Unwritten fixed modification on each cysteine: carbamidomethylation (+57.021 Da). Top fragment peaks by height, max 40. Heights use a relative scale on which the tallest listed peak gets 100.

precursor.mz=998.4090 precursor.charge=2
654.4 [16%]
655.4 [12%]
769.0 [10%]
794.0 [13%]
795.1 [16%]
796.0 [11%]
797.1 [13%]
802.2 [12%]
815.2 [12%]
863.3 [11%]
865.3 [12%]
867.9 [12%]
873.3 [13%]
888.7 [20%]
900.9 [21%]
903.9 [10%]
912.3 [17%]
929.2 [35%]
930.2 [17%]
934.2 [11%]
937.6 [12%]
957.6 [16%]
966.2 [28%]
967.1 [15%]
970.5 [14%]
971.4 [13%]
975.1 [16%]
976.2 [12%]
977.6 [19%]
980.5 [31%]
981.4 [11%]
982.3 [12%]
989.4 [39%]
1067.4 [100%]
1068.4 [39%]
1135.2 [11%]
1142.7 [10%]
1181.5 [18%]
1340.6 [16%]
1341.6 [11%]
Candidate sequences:
* M[+15.9949]LYDM[+15.9949]ENPPSDEYFGR [0.90]
Modifications: oxidation on M1 and oxidation on M5; Chemical formula: C86H122N20O31S2; Error: +0.4 ppm; Share of listed intensity explained: 41%; Bonds covered: 4 of 15; Protein: LIM domain containing preferred translocation partner in lipoma (LPP, F7CTC3); Organism: Equus caballus; Residues the ladder does not order: M1-E6, S10-R16
Assignments:
y7+	873.3
y8+	970.5
y9+	1067.4
y10+	1181.5
b6+	815.2
b7+	929.2
b7-NH3+	912.3
parent-H2O++	989.4
b7+ isotope	930.2
y9+ isotope	1068.4

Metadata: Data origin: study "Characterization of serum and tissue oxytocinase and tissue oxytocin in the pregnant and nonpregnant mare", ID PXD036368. Biological source: Equus caballus. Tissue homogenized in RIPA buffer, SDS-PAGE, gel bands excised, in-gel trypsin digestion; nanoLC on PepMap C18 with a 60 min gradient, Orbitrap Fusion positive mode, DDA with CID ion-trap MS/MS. Proteolysis was carried out with trypsin. Tandem mass spectra were obtained on Orbitrap Fusion. Fragments were measured at unit resolution, so match them within 0.5 m/z.